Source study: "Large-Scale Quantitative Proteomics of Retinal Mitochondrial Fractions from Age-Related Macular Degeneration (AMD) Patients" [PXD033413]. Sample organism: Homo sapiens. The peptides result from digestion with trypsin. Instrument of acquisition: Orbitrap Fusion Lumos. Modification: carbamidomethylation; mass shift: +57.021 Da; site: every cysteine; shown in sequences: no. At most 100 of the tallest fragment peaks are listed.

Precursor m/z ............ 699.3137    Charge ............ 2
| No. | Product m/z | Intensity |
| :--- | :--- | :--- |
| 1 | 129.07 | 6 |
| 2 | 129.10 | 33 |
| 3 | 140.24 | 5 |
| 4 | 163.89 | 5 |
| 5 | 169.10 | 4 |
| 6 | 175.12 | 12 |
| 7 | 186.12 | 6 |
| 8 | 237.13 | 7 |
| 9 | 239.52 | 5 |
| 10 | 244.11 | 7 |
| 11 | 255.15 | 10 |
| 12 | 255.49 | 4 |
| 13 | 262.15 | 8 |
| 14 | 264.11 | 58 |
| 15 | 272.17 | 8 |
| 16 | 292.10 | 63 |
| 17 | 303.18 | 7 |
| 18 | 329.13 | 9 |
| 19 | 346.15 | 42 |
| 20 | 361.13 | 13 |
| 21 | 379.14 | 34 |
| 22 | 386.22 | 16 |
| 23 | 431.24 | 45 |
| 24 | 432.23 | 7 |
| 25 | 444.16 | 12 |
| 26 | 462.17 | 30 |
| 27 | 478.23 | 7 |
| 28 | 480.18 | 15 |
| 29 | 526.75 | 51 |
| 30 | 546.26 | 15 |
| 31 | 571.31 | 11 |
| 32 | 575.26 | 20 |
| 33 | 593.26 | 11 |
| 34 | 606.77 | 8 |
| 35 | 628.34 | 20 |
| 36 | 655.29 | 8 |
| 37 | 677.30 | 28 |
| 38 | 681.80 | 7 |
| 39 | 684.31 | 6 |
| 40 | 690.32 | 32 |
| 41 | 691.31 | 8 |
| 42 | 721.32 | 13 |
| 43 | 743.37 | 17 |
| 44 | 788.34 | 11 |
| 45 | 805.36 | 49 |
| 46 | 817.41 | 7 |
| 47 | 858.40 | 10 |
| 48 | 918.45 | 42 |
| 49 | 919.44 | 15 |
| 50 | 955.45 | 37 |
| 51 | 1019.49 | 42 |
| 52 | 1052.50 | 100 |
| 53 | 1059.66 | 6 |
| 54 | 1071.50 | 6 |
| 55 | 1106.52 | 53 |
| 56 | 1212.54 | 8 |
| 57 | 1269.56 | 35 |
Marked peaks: 129.07 is int. GA; 175.12 is y1; 264.11 is a3; 292.10 is b3; 303.18 is y2; 361.13 is b4-H2O; 379.14 is b4; 431.24 is y4; 462.17 is b5-H2O; 480.18 is b5; 546.26 is y5; 575.26 is b6-H2O; 593.26 is b6; 677.30 is y6; 690.32 is parent-H2O^2+; 721.32 is b7; 788.34 is y7-NH3; 805.36 is y7; 918.45 is y8; 1019.49 is y9; 1106.52 is y10
Best candidate: D(-h2o)GHSTLQMDGAQR, highly likely
Modified residues: dehydration on D1
Chemical formula: C55H88N20O21S
Calculated monoisotopic mass: 1396.6154 Da
Error: -1.8 ppm
Intensity explained: 52%
Bond coverage: 9 of 12
Taxon: Homo sapiens